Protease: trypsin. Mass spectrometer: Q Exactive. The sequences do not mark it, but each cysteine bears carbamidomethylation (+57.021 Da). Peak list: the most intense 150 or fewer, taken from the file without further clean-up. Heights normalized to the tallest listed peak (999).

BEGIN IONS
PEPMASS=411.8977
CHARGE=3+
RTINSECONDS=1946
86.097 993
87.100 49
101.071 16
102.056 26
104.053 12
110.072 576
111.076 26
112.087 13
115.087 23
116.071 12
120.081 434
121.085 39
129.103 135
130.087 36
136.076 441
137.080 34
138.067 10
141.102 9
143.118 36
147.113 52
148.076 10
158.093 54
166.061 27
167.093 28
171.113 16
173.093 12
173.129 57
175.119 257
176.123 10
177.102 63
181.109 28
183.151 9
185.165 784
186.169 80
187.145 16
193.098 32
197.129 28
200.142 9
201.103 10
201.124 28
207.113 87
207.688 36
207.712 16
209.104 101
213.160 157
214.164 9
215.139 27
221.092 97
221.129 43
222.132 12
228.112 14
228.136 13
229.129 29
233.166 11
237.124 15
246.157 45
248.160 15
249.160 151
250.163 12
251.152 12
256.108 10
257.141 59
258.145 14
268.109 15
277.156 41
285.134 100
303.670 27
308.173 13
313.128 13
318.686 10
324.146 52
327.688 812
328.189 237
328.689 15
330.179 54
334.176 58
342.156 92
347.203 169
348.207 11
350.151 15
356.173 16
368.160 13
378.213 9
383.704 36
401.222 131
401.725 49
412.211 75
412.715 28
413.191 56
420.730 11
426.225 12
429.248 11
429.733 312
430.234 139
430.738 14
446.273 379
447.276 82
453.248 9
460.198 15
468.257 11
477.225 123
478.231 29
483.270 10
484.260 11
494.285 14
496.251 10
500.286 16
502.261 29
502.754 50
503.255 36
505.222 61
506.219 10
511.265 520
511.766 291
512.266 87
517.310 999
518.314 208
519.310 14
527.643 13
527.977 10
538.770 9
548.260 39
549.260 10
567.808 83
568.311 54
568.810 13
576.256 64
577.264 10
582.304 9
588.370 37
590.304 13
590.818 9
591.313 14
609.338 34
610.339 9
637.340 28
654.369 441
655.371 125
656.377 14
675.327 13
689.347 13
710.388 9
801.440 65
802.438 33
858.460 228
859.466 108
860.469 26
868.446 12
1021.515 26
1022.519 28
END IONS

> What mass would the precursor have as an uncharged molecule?
1232.671 Da, which is the difference m/z − 1.00728 multiplied by 3.

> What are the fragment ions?
| m/z | ion |
|---|---|
| 175.119 | y1 +R |
| 246.157 | y2 +A |
| 347.203 | y3 +T |
| 446.273 | y4 +V |
| 517.310 | y5 +A |
| 654.369 | y6 +H |
| 327.688 | y6^2+ |
| 801.440 | y7 +F |
| 401.222 | y7^2+ |
| 858.460 | y8 +G |
| 429.733 | y8^2+ |
| 1021.515 | y9 +Y |
| 511.265 | y9^2+ |
| 567.808 | y10^2+ +L |
| 213.160 | b2 +VL |
| 158.093 | y1-NH3 |
| 229.129 | y2-NH3 |
| 330.179 | y3-NH3 |
| 429.248 | y4-NH3 |
| 500.286 | y5-NH3 |
| 637.340 | y6-NH3 |
| 318.686 | y6-H2O^2+ |
| 420.730 | y8-H2O^2+ |
| 502.261 | y9-H2O^2+ |
| 502.754 | y9-NH3^2+ |
| 185.165 | a2 |
| 143.118 | int AV-CO |
| 171.113 | int AV |
| 173.093 | int TA |
| 173.129 | int VT-CO |
| 181.109 | int HA-CO |
| 193.098 | int YG-CO |
| 201.124 | int VT |
| 209.104 | int HA |
| 221.092 | int YG |
| 249.160 | int LY-CO |
| 257.141 | int FH-CO |
| 277.156 | int LY |
| 285.134 | int FH |
| 308.173 | int HAV |
| 334.176 | int LYG |
| 342.156 | int GFH |
| 356.173 | int FHA |
| 368.160 | int YGF |
| 413.191 | int GFHA |
| 505.222 | int YGFH |
| 86.097 | imm. L/I |
| 110.072 | imm. H |
| 112.087 | imm. R-NH3 |
| 120.081 | imm. F |
| 136.076 | imm. Y |
| 87.100 | imm. L/I isotope |
| 111.076 | imm. H isotope |
| 121.085 | imm. F isotope |
| 137.080 | imm. Y isotope |
| 176.123 | y1 isotope |
| 186.169 | a2 isotope |
| 214.164 | b2 isotope |
| 250.163 | int LY-CO isotope |
| 258.145 | int FH-CO isotope |
| 328.189 | y6^2+ isotope |
| 328.689 | y6^2+ 2nd isotope |
| 348.207 | y3 isotope |
| 401.725 | y7^2+ isotope |
| 430.234 | y8^2+ isotope |
| 430.738 | y8^2+ 2nd isotope |
| 447.276 | y4 isotope |
| 503.255 | y9-NH3^2+ isotope |
| 511.766 | y9^2+ isotope |
| 512.266 | y9^2+ 2nd isotope |
| 518.314 | y5 isotope |
| 568.311 | y10^2+ isotope |
| 568.810 | y10^2+ 2nd isotope |
| 655.371 | y6 isotope |
| 656.377 | y6 2nd isotope |
| 802.438 | y7 isotope |
| 859.466 | y8 isotope |
| 860.469 | y8 2nd isotope |
| 1022.519 | y9 isotope |

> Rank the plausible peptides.
VLYGFHAVTAR
Estimated probability: 99%

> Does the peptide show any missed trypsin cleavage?
No site was missed.

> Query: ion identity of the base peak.
That peak, m/z 517.310, is y5: the last 5 residues (AVTAR), charge 1+.

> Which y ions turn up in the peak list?
y1, y2, y3, y4, y5, y6, y7, y8, y9 and y10.

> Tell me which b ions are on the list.
b2.